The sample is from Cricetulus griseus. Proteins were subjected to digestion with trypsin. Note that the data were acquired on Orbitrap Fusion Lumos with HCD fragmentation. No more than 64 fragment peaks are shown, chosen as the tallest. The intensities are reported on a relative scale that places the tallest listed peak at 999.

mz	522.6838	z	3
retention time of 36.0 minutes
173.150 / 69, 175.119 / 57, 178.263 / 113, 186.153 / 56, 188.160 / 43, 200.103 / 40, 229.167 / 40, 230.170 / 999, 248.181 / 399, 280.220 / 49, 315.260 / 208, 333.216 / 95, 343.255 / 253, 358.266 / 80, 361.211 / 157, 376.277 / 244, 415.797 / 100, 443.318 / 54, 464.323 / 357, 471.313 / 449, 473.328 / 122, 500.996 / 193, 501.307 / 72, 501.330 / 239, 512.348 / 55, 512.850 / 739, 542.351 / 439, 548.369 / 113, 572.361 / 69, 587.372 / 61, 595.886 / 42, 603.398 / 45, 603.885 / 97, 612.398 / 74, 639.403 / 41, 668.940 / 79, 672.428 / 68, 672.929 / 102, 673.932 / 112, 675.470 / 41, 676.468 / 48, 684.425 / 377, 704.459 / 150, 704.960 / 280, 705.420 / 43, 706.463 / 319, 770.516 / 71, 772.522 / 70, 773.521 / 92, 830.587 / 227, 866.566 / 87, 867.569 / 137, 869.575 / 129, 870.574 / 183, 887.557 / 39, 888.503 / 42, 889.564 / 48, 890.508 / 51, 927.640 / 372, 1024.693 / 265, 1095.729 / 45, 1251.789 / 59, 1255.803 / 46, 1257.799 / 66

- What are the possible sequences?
  [TMT6plex]-IQAPPPK[TMT6plex]K[TMT6plex]
Certainty: almost certain, 99%
Lower-ranked matches: none

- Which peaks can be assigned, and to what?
  376.277 → y1
830.587 → y3
415.797 → y3^2
927.640 → y4
464.323 → y4^2
1024.693 → y5
512.850 → y5^2
1095.729 → y6
548.369 → y6^2
612.398 → y7^2
343.255 → b1
471.313 → b2
542.351 → b3
639.403 → b4
595.886 → b7^2
358.266 → y1-H2O
603.885 → y7-NH3^2
587.372 → b7-NH3^2
315.260 → a1
443.318 → a2
200.103 → internal-QA
230.170 → cleaved tag

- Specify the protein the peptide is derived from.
  Protein PRRC2A isoform X2 (Prrc2a, A0A9J7F0M1), residues 880 to 887; the same sequence is also encoded elsewhere (other genes: 2).

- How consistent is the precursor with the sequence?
  Theory gives m/z 522.6831; the error is then +1.4 ppm.

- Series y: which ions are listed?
  y1, y3, y4, y5, y6 and y7.

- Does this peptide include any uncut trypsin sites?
  The chain stayed uncut after K7, which makes 1.